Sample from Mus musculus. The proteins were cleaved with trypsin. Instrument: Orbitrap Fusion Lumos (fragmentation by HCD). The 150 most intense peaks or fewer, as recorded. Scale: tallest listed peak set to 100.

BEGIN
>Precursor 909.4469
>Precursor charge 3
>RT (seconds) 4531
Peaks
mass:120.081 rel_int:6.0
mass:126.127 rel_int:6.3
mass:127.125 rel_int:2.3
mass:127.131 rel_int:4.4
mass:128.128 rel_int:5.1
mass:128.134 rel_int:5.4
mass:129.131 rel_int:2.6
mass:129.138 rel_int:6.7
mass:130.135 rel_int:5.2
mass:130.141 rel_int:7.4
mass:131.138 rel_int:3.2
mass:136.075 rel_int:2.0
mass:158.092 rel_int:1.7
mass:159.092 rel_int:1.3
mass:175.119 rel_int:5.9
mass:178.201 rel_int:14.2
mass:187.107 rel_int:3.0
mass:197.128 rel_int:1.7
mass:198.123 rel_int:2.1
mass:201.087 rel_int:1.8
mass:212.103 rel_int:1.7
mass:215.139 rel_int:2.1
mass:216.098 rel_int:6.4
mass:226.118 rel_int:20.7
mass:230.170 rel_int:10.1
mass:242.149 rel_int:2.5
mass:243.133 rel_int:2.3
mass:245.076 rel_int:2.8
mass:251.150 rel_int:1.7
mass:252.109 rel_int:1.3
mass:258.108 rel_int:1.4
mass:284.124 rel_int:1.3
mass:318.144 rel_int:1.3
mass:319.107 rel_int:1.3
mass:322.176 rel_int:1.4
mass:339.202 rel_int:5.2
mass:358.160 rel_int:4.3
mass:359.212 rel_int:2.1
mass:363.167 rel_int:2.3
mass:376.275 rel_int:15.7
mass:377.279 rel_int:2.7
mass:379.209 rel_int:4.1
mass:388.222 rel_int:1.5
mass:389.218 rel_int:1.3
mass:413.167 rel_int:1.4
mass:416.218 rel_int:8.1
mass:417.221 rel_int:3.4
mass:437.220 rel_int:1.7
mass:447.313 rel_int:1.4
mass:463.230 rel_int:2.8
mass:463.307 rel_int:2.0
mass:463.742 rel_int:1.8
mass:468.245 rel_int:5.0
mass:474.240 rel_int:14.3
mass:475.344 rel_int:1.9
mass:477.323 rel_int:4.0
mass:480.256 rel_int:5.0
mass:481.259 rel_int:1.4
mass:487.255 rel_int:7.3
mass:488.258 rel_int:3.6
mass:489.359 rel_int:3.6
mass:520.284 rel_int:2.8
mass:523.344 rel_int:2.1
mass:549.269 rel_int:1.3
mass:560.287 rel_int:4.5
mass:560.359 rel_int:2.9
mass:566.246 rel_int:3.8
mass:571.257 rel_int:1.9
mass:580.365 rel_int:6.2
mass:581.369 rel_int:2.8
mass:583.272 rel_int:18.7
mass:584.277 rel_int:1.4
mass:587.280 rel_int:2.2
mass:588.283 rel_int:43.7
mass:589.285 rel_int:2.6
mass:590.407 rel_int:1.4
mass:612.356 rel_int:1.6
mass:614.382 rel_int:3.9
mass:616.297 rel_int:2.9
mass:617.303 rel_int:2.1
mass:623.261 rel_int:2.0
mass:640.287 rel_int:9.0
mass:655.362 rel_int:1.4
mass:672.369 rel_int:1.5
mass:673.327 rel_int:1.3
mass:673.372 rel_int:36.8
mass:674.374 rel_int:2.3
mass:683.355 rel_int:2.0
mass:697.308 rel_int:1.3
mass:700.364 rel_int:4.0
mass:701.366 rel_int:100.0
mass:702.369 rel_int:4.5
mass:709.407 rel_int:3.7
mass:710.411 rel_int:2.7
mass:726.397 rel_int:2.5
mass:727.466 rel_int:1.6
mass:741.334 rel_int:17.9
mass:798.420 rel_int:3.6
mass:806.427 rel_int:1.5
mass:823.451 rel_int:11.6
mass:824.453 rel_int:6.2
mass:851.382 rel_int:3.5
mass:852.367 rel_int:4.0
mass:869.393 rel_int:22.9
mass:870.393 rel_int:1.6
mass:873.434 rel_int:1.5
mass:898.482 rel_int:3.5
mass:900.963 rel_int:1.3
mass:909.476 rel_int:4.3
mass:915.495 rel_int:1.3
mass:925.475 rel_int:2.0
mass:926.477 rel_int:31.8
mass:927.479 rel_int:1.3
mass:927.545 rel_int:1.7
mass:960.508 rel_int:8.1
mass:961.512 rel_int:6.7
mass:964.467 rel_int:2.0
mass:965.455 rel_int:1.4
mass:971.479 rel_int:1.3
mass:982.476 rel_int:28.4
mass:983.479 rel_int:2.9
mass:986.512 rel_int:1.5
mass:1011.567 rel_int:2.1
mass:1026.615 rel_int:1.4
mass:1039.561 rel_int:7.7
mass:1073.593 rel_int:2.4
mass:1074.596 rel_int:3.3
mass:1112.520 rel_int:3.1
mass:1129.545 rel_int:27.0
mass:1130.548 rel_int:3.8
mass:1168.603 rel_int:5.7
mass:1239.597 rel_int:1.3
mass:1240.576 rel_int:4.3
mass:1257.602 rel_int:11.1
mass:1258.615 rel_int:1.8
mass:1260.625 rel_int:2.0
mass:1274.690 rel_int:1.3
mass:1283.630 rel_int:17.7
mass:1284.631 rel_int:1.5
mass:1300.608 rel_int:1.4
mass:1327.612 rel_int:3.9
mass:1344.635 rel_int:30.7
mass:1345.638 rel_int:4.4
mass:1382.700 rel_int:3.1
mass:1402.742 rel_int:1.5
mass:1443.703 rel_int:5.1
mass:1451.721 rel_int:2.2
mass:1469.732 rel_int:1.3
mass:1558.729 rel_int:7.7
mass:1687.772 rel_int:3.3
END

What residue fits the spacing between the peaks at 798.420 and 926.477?
The step is 128.057; glutamine (Q) has residue mass 128.059 and matches it.

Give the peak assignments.
120.081 imm(F), 126.127 reporter ion, 127.125 reporter ion, 127.131 reporter ion, 128.128 reporter ion, 128.134 reporter ion, 129.131 reporter ion, 129.138 reporter ion, 130.135 reporter ion, 130.141 reporter ion, 131.138 reporter ion, 158.092 y(1)-NH3, 175.119 y(1), 187.107 internal-VS, 198.123 internal-PQ-CO, 215.139 internal-LE-CO, 216.098 internal-SQ, 226.118 internal-PQ, 230.170 intact tag, 242.149 internal-QL, 243.133 internal-LE, 245.076 internal-ED, 319.107 internal-C(+57.02)TG, 339.202 internal-IPQ, 358.160 internal-LED, 359.212 b(1), 363.167 internal-SQF, 379.209 y(3), 389.218 internal-QFL, 463.230 y(4)-NH3, 468.245 internal-PQLE, 474.240 b(2), 480.256 y(4), 481.259 y(4) isotope, 560.287 a(3), 571.257 b(3)-NH3, 583.272 internal-PQLED, 584.277 internal-PQLED isotope, 588.283 b(3), 589.285 b(3) isotope, 623.261 y(5)-NH3, 640.287 y(5), 673.372 a(4), 674.374 a(4) isotope, 683.355 b(4)-H2O, 701.366 b(4), 702.369 b(4) isotope, 741.334 y(6), 798.420 b(5), 851.382 y(7)-H2O, 852.367 y(7)-NH3, 869.393 y(7), 870.393 y(7) isotope, 898.482 a(6), 926.477 b(6), 927.479 b(6) isotope, 964.467 y(8)-H2O, 965.455 y(8)-NH3, 982.476 y(8), 983.479 y(8) isotope, 1011.567 a(7), 1039.561 b(7), 1112.520 y(9)-NH3, 1129.545 y(9), 1130.548 y(9) isotope, 1168.603 b(8), 1239.597 y(10)-H2O, 1240.576 y(10)-NH3, 1257.602 y(10), 1258.615 y(10) isotope, 1283.630 b(9), 1284.631 b(9) isotope, 1327.612 y(11)-NH3, 1344.635 y(11), 1345.638 y(11) isotope, 1382.700 b(10), 1443.703 y(12), 1451.721 b(11)-H2O, 1469.732 b(11), 1558.729 y(13), 1687.772 y(14)

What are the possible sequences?
(+229.16)-EDNIPQLEDVSQFLQTC(+57.02)TGFR
Estimated confidence: very high, 99%
Probably mixed in: (+229.16)-DGPLNM(+15.99)ILDDGGDLTNLIHTK(+229.16), 3+, precursor 909.49. Ions: 376.275 y(1), 477.323 y(2), 612.356 b(4), 614.382 y(3), 726.397 b(5), 727.466 y(4), 873.434 b(6), 986.512 b(7)